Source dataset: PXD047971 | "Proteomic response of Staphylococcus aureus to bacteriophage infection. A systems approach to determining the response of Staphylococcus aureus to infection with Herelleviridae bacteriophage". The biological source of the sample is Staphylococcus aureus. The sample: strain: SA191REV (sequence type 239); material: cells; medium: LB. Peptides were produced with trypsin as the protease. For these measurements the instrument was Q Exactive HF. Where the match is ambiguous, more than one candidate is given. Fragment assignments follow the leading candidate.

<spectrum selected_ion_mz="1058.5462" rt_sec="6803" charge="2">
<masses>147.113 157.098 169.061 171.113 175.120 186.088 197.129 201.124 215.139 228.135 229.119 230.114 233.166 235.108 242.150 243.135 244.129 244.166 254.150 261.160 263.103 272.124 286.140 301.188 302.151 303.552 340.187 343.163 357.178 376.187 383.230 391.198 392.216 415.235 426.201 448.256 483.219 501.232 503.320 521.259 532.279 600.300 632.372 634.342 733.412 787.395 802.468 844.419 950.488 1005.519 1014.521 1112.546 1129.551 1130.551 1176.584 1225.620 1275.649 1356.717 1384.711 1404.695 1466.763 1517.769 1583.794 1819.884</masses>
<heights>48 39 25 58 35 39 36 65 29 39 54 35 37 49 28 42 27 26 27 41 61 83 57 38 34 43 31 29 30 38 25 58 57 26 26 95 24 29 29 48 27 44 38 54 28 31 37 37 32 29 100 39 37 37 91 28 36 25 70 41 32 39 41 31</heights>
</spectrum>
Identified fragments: 147.113 y(1) +K, 244.166 y(2) +P, 301.188 y(3) +G, 448.256 y(4) +F, 632.372 y(6) +AI, 1005.519 y(9) +NMQ, 1176.584 y(11) +GN, 1275.649 y(12) +V, 1404.695 y(13) +E, 1517.769 y(14) +L, 228.135 b(2) +NL, 1225.620 b(13), 426.201 b(5)-NH3, 483.219 b(6)-NH3, 242.150 internal LGA, 244.129 internal SGV, 286.140 internal EVG, 302.151 internal FGP, 415.235 internal IFGP
Possible peptides:
1. NLGASGVLEVGNNMQAIFGPK: 99%
Formula: C92H150N26O29S | Calculated mass: 2115.0783 Da | Precursor mass error: -0.2 ppm | Matched intensity: 29% | Bond coverage: 12 of 20 | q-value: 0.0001 | Protein's organism: Staphylococcus aureus | Measured neutral mass: 2115.078 Da | Residues the ladder does not order: N1-L2, G3-V7, G11-N12, M14-Q15, A16-I17
Likely co-fragmented peptide: GVDFLAQGTLYTDVIESGTK (2+), giving 157.098 b(2), 272.124 b(3), 392.216 y(4), 521.259 y(5), 532.279 b(5), 634.342 y(6), 733.412 y(7), 1112.546 y(10)